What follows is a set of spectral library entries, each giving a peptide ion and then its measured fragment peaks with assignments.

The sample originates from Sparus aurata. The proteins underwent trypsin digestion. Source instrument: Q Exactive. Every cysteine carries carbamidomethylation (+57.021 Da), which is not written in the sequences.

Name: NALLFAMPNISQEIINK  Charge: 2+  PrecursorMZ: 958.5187
(136.0758, 588);
(147.1127, 277) <y1>;
(158.0918, 154) <a2>;
(175.1189, 191);
(185.0554, 130);
(185.0924, 187);
(185.1287, 188) <int(AL)>;
(186.0875, 393) <b2>;
(194.1282, 134);
(201.6146, 118);
(205.2514, 131);
(206.0989, 116);
(212.1027, 206) <int(PN)>;
(229.1184, 141);
(236.6419, 128);
(244.1654, 173);
(282.8838, 155);
(298.1383, 129);
(299.1718, 999) <b3>;
(306.2839, 140);
(310.6785, 127);
(311.1708, 188);
(325.1874, 228) <int(PNI)>;
(333.1573, 136);
(340.8017, 134);
(397.0076, 145);
(412.2541, 298) <b4>;
(441.9887, 152);
(472.2589, 172);
(613.3386, 170) <b6-17>;
(630.3620, 189) <b6>;
(669.3204, 193) <int(PNISQE)>;
(816.4343, 193);
(824.3581, 148);
(831.4584, 354) <y7>;
(876.4532, 145);
(1155.6356, 913) <y10>;
(1157.6622, 169);
(1161.5615, 257);
(1286.6813, 194) <y11>;
(1357.7198, 233) <y12>;
(1456.6759, 183);
(1504.7821, 287) <y13>;
(1505.7950, 357) <y13 iso1>;
(1638.3669, 181);
(1864.4023, 156)
Estimated confidence: very high, 99%

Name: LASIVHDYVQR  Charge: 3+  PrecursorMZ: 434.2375
(101.0709, 183) <Q immonium>;
(102.0549, 316);
(104.0528, 351);
(110.0711, 763) <H immonium>;
(112.0868, 106) <R-17 immonium>;
(115.0864, 125);
(120.0805, 999);
(127.0862, 172);
(129.0656, 89);
(129.1018, 740);
(130.0858, 296);
(136.0751, 519) <Y immonium>;
(143.0808, 115);
(143.1173, 127);
(147.1121, 550);
(155.0809, 140);
(157.1329, 419) <a2>;
(158.0919, 118) <y1-17>;
(166.0604, 101);
(169.1328, 101);
(171.1119, 88);
(173.1277, 446);
(175.1182, 709) <y1>;
(183.1120, 151);
(185.1277, 194) <b2>;
(185.1640, 168);
(187.1432, 176);
(197.1276, 175);
(199.1794, 145);
(201.1224, 395);
(203.1204, 126);
(215.1380, 108);
(217.1327, 118);
(233.1638, 89);
(237.1333, 107);
(249.1589, 85);
(251.1491, 161);
(254.1487, 178) <b3-18>;
(260.1957, 102);
(294.1796, 97);
(306.1575, 104);
(309.1292, 168);
(377.1947, 501);
(409.1990, 460) <y6^2+>;
(438.1714, 102);
(451.2644, 88);
(458.7334, 151) <y7^2+>;
(490.2785, 355);
(524.3058, 90);
(558.7910, 101) <y9^2+>;
(565.3069, 249) <y4>;
(567.2124, 115);
(594.3081, 99) <y10^2+>;
(601.3048, 117);
(622.3263, 97);
(680.3329, 386) <y5>;
(696.2550, 330);
(751.3893, 91);
(752.3922, 261);
(767.4088, 148);
(809.3359, 92);
(817.3911, 398) <y6>;
(822.3887, 254);
(916.4581, 167) <y7>
Estimated confidence: very high, 99%

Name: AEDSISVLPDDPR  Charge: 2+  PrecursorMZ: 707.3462
(101.0707, 60);
(102.0546, 55) <E immonium>;
(104.0526, 75);
(110.0709, 78);
(112.0865, 22) <R-17 immonium>;
(115.0861, 28);
(120.0801, 73);
(127.0859, 43);
(129.0651, 30);
(129.1015, 196);
(130.0493, 26);
(130.0854, 62);
(136.0748, 96);
(141.1013, 28);
(147.0753, 34);
(147.1118, 97);
(155.0803, 37);
(157.1323, 24);
(158.0917, 32) <y1-17>;
(173.0910, 81) <a2>;
(173.1274, 89) <int(SI-28)>;
(175.1179, 126) <y1>;
(185.0908, 39) <int(PD-28)>;
(185.1271, 30);
(185.1636, 39);
(186.0859, 29);
(186.1224, 27);
(201.0856, 129) <b2>;
(201.1220, 72) <int(SI)>;
(203.0650, 37) <int(DS)>;
(213.0852, 26) <int(PD)>;
(215.1376, 26);
(233.1630, 31);
(235.1174, 36);
(255.1430, 35) <y2-17>;
(258.1431, 25);
(261.1573, 39);
(270.1421, 24);
(272.1697, 999) <y2>;
(288.2012, 23);
(298.1377, 38);
(314.0959, 26);
(316.1117, 65) <b3>;
(385.1327, 116) <b4-18>;
(403.1429, 76) <b4>;
(444.2288, 27);
(470.2208, 28);
(488.2324, 32);
(492.7542, 44);
(498.2145, 23) <b5-18>;
(553.2218, 27);
(599.2739, 166) <y5>;
(684.3146, 23) <b7-18>;
(712.3575, 115) <y6>;
(749.3896, 37);
(750.3925, 51);
(811.4240, 58) <y7>;
(822.4144, 26);
(898.4559, 230) <y8>;
(983.4933, 23);
(984.5024, 51);
(1011.5446, 27) <y9>;
(1013.4926, 23);
(1126.5101, 27)
Estimated confidence: very high, 99%